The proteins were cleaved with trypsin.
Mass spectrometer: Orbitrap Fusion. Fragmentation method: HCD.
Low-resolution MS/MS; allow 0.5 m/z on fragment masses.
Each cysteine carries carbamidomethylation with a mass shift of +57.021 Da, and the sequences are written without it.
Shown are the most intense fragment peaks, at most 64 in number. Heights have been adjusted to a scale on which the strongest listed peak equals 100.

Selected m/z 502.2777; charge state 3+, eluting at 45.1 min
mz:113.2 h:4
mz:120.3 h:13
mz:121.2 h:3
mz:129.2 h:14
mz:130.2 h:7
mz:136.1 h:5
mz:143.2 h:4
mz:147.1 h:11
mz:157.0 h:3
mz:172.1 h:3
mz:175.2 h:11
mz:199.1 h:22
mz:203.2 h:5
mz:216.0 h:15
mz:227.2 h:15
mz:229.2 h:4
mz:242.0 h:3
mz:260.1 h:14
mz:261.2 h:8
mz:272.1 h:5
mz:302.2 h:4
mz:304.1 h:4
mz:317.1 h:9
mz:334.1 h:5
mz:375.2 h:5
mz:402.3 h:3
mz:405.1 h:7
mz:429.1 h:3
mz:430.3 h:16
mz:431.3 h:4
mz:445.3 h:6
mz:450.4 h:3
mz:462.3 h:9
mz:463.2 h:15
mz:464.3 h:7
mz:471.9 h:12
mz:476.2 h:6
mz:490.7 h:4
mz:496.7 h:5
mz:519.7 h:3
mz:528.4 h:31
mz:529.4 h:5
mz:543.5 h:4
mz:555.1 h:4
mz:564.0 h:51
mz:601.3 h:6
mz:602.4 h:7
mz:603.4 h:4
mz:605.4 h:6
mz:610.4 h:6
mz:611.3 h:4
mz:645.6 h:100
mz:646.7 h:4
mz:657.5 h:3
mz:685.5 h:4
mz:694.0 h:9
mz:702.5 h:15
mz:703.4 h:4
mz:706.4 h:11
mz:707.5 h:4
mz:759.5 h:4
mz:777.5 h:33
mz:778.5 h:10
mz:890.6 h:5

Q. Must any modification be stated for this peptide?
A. Modifications to report: none.

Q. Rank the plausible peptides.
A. TNYALRENILAAR
Confidence in the match: confident

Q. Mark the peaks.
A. 136.1 is Y immonium; 175.2 is y_1+; 199.1 is b_2-NH3+; 216.0 is b_2+; 317.1 is y_3+; 430.3 is y_4+; 431.3 is y_4+ isotope; 471.9 is y_8++; 528.4 is y_9++; 564.0 is y_10++; 645.6 is y_11++; 702.5 is y_12++

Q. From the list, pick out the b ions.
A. b2.